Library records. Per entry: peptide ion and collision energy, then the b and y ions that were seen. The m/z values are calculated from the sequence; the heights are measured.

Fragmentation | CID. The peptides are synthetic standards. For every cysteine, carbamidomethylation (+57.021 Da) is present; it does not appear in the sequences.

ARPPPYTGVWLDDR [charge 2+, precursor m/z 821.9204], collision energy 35
• 290.1459, int 23 = y(2)
• 563.2957, int 6 = b(10)++
• 611.2986, int 3 = y(10)++
• 659.8250, int 10 = y(11)++
• 682.3671, int 1 = b(6)
• 704.3362, int 2 = y(5)
• 708.3513, int 23 = y(12)++
• 783.4148, int 1 = b(7)
• 786.4019, int 9 = y(13)++
• 803.4046, int 11 = y(6)
• 860.4261, int 3 = y(7)
• 939.5047, int 6 = b(9)
• 961.4738, int 3 = y(8)
• 1124.5371, int 1 = y(9)
• 1125.5840, int 4 = b(10)
• 1221.5898, int 7 = y(10)
• 1238.6681, int 4 = b(11)
• 1318.6426, int 3 = y(11)
• 1353.6949, int 100 = b(12)
• 1415.6954, int 80 = y(12)
• 1468.7219, int 34 = b(13)

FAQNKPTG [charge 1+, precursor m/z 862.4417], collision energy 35
• 274.1397, int 15 = y(3)
• 347.1714, int 23 = b(3)
• 402.2347, int 3 = y(4)
• 461.2143, int 79 = b(4)
• 516.2776, int 23 = y(5)
• 589.3093, int 100 = b(5)
• 644.3362, int 11 = y(6)
• 686.3621, int 9 = b(6)
• 787.4097, int 25 = b(7)

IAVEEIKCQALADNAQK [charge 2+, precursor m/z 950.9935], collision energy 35
• 346.2085, int 4 = y(3)
• 413.2395, int 4 = b(4)
• 460.2514, int 37 = y(4)
• 542.2820, int 24 = b(5)
• 571.7974, int 1 = b(10)++
• 575.2784, int 26 = y(5)
• 623.8141, int 3 = y(11)++
• 628.3394, int 3 = b(11)++
• 646.3155, int 46 = y(6)
• 655.3661, int 21 = b(6)
• 663.8579, int 2 = b(12)++
• 680.3561, int 5 = y(12)++
• 721.3714, int 3 = b(13)++
• 744.8774, int 11 = y(13)++
• 759.3995, int 34 = y(7)
• 778.3929, int 2 = b(14)++
• 783.4611, int 7 = b(7)
• 809.3987, int 15 = y(14)++
• 813.9114, int 15 = b(15)++
• 830.4366, int 34 = y(8)
• 858.9329, int 32 = y(15)++
• 877.9407, int 1 = b(16)++
• 894.4515, int 6 = y(16)++
• 943.4918, int 11 = b(8)
• 958.4952, int 7 = y(9)
• 1071.5503, int 19 = b(9)
• 1118.5259, int 100 = y(10)
• 1142.5874, int 26 = b(10)
• 1246.6208, int 66 = y(11)
• 1255.6715, int 34 = b(11)
• 1326.7086, int 25 = b(12)
• 1359.7050, int 29 = y(12)
• 1441.7356, int 41 = b(13)
• 1488.7476, int 8 = y(13)
• 1555.7784, int 6 = b(14)
• 1617.7900, int 4 = y(14)
• 1626.8156, int 7 = b(15)
• 1754.8741, int 3 = b(16)

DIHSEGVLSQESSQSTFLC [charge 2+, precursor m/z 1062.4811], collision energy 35
• 366.1772, int 2 = b(3)
• 439.2010, int 11 = y(3)
• 453.2092, int 2 = b(4)
• 540.2487, int 6 = y(4)
• 582.2518, int 5 = b(5)
• 627.2807, int 10 = y(5)
• 639.2733, int 6 = b(6)
• 738.3417, int 38 = b(7)
• 749.3444, int 3 = b(14)++
• 755.3392, int 6 = y(6)
• 792.8605, int 1 = b(15)++
• 842.3713, int 12 = y(7)
• 843.3843, int 7 = b(16)++
• 851.4258, int 53 = b(8)
• 916.9185, int 19 = b(17)++
• 929.4033, int 19 = y(8)
• 938.4578, int 18 = b(9)
• 948.4257, int 4 = y(17)++
• 973.4605, int 100 = b(18)++
• 1004.9677, int 7 = y(18)++
• 1066.5164, int 2 = b(10)
• 1186.5045, int 14 = y(10)
• 1195.5590, int 40 = b(11)
• 1273.5365, int 35 = y(11)
• 1282.5909, int 18 = b(12)
• 1369.6230, int 10 = b(13)
• 1386.6206, int 22 = y(12)
• 1485.6890, int 2 = y(13)
• 1497.6816, int 33 = b(14)
• 1542.7104, int 5 = y(14)
• 1584.7136, int 15 = b(15)
• 1685.7614, int 17 = b(16)
• 1758.7850, int 1 = y(16)
• 1832.8297, int 28 = b(17)
• 1945.9138, int 5 = b(18)

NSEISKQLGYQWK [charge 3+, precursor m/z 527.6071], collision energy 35
• 202.0822, int 17 = b(2)
• 312.6606, int 9 = y(4)++
• 330.1716, int 2 = b(6)++
• 331.1248, int 13 = b(3)
• 333.1921, int 4 = y(2)
• 341.1714, int 4 = y(5)++
• 394.2009, int 6 = b(7)++
• 397.7134, int 9 = y(6)++
• 444.2089, int 10 = b(4)
• 450.7429, int 21 = b(8)++
• 461.2507, int 11 = y(3)
• 461.7427, int 7 = y(7)++
• 479.2536, int 11 = b(9)++
• 560.7853, int 2 = b(10)++
• 569.3062, int 47 = y(9)++
• 624.3140, int 19 = y(4)
• 625.8482, int 100 = y(10)++
• 659.3359, int 6 = b(6)
• 681.3355, int 71 = y(5)
• 690.3695, int 95 = y(11)++
• 717.8542, int 4 = b(12)++
• 733.8856, int 19 = y(12)++
• 787.3945, int 13 = b(7)
• 794.4196, int 10 = y(6)
• 900.4785, int 1 = b(8)
• 922.4781, int 2 = y(7)

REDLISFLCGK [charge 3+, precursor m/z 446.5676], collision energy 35
• 143.5791, int 1 = b(2)++
• 147.1128, int 2 = y(1)
• 201.0926, int 2 = b(3)++
• 204.1343, int 3 = y(2)
• 239.1281, int 1 = y(4)++
• 257.6346, int 4 = b(4)++
• 312.6623, int 17 = y(5)++
• 314.1767, int 37 = b(5)++
• 356.1783, int 100 = y(6)++
• 357.6927, int 37 = b(6)++
• 364.1649, int 14 = y(3)
• 401.1779, int 7 = b(3)
• 412.7204, int 9 = y(7)++
• 431.2269, int 11 = b(7)++
• 477.2490, int 36 = y(4)
• 487.7689, int 16 = b(8)++
• 514.2620, int 75 = b(4)
• 567.7842, int 5 = b(9)++
• 596.2950, int 1 = b(10)++
• 624.3174, int 23 = y(5)
• 627.3461, int 54 = b(5)
• 711.3494, int 76 = y(6)
• 714.3781, int 8 = b(6)
• 861.4465, int 3 = b(7)

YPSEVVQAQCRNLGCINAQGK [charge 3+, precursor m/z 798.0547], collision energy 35
• 261.1234, int 3 = b(2)
• 315.6821, int 2 = y(6)++
• 332.1928, int 2 = y(3)
• 348.1554, int 2 = b(3)
• 403.2299, int 3 = y(4)
• 477.1980, int 4 = b(4)
• 517.2729, int 6 = y(5)
• 576.2664, int 6 = b(5)
• 615.8222, int 4 = y(11)++
• 630.3569, int 4 = y(6)
• 659.8141, int 3 = b(11)++
• 675.3348, int 6 = b(6)
• 695.8375, int 9 = y(12)++
• 716.8355, int 6 = b(12)++
• 759.8668, int 15 = y(13)++
• 773.3776, int 14 = b(13)++
• 790.3876, int 5 = y(7)
• 847.4091, int 21 = y(8)
• 859.4147, int 45 = y(15)++
• 874.4305, int 3 = b(8)
• 881.9036, int 2 = b(15)++
• 908.9489, int 80 = y(16)++
• 938.4456, int 3 = b(16)++
• 958.4831, int 53 = y(17)++
• 960.4931, int 3 = y(9)
• 995.4671, int 3 = b(17)++
• 1002.4891, int 2 = b(9)
• 1023.0044, int 27 = y(18)++
• 1030.9857, int 2 = b(18)++
• 1066.5204, int 100 = y(19)++
• 1074.5360, int 5 = y(10)
• 1095.0150, int 5 = b(19)++
• 1115.0468, int 16 = y(20)++
• 1123.5256, int 1 = b(20)++

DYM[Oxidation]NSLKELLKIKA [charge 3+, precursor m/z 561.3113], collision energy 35
• 218.1499, int 4 = y(2)
• 230.1681, int 1 = y(4)++
• 279.0975, int 6 = b(2)
• 286.7101, int 2 = y(5)++
• 331.2340, int 6 = y(3)
• 343.2522, int 5 = y(6)++
• 407.7735, int 4 = y(7)++
• 426.1329, int 4 = b(3)
• 434.6971, int 1 = b(7)++
• 459.3289, int 13 = y(4)
• 471.8210, int 8 = y(8)++
• 499.2184, int 10 = b(8)++
• 528.3630, int 12 = y(9)++
• 540.1759, int 100 = b(4)
• 572.4130, int 24 = y(5)
• 612.3025, int 2 = b(10)++
• 627.2079, int 3 = b(5)
• 628.9005, int 23 = y(11)++
• 676.3500, int 3 = b(11)++
• 685.4971, int 8 = y(6)
• 702.4182, int 86 = y(12)++
• 732.8920, int 9 = b(12)++
• 740.2920, int 37 = b(6)
• 783.9498, int 3 = y(13)++
• 796.9395, int 25 = b(13)++
• 814.5397, int 6 = y(7)
• 997.4295, int 9 = b(8)
• 1110.5135, int 3 = b(9)
• 1223.5977, int 2 = b(10)

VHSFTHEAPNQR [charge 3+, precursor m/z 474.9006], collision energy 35
• 209.1139, int 3 = y(3)++
• 237.1346, int 24 = b(2)
• 257.6403, int 8 = y(4)++
• 293.1588, int 1 = y(5)++
• 324.1666, int 2 = b(3)
• 355.1745, int 7 = b(6)++
• 417.2205, int 2 = y(3)
• 419.6957, int 21 = b(7)++
• 426.2096, int 6 = y(7)++
• 455.2143, int 16 = b(8)++
• 514.2732, int 34 = y(4)
• 550.2676, int 7 = y(9)++
• 572.2827, int 1 = b(5)
• 585.3104, int 24 = y(5)
• 593.7836, int 100 = y(10)++
• 662.3130, int 5 = y(11)++
• 709.3416, int 2 = b(6)
• 714.3529, int 12 = y(6)